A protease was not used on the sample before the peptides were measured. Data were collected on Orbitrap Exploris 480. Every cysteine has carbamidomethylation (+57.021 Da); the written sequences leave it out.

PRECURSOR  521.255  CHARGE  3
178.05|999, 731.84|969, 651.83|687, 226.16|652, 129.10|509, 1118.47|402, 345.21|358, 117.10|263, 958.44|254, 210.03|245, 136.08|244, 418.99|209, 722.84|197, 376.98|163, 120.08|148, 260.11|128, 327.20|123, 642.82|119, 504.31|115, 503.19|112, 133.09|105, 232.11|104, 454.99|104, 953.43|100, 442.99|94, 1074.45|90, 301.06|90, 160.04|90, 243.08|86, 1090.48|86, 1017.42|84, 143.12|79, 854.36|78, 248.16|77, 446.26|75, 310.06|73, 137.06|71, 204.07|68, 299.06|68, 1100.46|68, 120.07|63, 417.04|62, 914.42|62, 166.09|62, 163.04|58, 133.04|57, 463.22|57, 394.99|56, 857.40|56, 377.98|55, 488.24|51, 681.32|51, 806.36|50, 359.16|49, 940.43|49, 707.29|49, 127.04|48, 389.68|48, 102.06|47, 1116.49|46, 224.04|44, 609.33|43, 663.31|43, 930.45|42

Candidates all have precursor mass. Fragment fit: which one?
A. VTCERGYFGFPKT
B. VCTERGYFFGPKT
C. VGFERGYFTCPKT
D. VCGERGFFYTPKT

D

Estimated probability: 99%
Labelled peaks:
y(1)-H2O	102.06
y(1)	120.07
imm F	120.08
imm C(cam)	133.04
imm Y	136.08
a(2)	232.11
y(2)	248.16
b(2)	260.11
y(3)-H2O	327.20
y(3)	345.21
y(4)	446.26
y(11)-H2O++	642.82
y(11)++	651.83
y(12)-H2O++	722.84
y(12)++	731.84
b(7)	806.36
b(8)	953.43
b(9)	1116.49